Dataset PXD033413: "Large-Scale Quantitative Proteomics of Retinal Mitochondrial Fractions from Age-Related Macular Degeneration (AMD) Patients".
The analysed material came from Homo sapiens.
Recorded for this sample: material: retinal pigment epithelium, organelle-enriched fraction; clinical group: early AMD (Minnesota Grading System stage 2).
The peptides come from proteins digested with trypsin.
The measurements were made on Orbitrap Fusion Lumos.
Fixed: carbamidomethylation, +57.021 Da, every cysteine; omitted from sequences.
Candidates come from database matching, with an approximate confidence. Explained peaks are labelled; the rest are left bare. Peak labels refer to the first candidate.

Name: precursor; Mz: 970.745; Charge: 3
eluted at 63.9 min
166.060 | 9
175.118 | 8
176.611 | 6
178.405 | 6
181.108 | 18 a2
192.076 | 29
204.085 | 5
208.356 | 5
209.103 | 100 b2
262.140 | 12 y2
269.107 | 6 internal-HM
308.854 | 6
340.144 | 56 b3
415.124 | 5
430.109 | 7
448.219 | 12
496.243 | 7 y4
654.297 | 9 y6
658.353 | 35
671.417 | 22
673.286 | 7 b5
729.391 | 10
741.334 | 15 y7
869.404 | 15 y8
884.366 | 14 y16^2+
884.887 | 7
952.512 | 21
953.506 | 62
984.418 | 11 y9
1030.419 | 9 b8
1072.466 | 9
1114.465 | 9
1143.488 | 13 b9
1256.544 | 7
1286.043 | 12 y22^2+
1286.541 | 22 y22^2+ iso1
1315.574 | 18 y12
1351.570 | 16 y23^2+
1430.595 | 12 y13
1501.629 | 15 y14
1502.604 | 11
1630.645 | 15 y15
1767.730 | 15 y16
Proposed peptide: AHMWFDNQIHEADTTEDQSGTSFDK
Match probability: 99%
Elemental formula: C124H176N34O46S; Share of listed intensity explained: 59%; Species: Homo sapiens; Specificity: one end was not made by the enzyme; Residues the ladder does not order: A1-H2, W4-F5, D6-Q8, T14-E16, G20-T21, S22-F23, D24-K25